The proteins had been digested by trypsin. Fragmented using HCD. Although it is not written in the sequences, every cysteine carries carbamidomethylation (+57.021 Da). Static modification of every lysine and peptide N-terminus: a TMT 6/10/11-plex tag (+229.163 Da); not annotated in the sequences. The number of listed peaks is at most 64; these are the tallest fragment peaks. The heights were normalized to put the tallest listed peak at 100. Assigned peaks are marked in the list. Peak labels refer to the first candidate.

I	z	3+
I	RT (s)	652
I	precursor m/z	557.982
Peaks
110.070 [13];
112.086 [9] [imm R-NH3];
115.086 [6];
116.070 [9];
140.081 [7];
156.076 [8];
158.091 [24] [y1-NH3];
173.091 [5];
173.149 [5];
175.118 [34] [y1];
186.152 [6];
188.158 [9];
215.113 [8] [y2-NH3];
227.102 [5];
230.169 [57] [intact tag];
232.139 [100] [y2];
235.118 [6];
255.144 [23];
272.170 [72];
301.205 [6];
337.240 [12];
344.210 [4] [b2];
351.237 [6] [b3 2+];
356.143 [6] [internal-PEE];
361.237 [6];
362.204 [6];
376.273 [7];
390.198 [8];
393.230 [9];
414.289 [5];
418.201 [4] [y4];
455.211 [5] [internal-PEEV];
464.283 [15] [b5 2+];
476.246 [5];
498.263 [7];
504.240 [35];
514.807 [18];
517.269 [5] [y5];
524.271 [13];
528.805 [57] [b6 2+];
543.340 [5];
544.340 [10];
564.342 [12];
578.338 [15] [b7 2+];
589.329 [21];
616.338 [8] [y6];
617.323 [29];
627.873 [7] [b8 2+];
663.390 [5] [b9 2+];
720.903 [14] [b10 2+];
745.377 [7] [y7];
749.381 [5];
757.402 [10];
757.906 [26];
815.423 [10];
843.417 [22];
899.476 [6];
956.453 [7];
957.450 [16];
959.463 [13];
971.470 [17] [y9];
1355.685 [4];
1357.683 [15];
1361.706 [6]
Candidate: GGKPEEVVADGR
Confidence: almost certain, 99%
Mods: only the fixed ones
Cleavages seen: 9 of 11
Order not shown by the fragments: G1-G2, P4-E5